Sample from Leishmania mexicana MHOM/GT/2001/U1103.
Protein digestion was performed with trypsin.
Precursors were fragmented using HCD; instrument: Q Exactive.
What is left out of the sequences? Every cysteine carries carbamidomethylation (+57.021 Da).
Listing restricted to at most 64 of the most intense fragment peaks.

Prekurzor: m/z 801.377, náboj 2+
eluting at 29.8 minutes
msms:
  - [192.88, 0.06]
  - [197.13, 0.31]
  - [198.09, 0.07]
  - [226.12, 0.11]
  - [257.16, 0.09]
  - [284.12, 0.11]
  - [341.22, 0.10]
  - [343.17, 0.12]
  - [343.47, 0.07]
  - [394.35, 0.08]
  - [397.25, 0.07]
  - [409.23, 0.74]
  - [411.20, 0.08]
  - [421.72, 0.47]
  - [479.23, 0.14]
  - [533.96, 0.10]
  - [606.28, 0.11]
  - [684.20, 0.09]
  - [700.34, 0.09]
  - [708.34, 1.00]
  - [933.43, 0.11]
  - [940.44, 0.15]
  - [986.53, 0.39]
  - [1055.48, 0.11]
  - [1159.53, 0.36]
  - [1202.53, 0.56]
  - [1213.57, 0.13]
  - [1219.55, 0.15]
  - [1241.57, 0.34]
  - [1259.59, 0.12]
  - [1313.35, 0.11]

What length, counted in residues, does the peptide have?
13 residues.

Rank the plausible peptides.
ADPVFDDNYRPHR - 99%

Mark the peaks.
197.13 int PV, 284.12 b3, 409.23 y3, 421.72 y6^2, 479.23 y7^2, 708.34 y11^2, 940.44 y7-NH3, 1202.53 y9-NH3, 1219.55 y9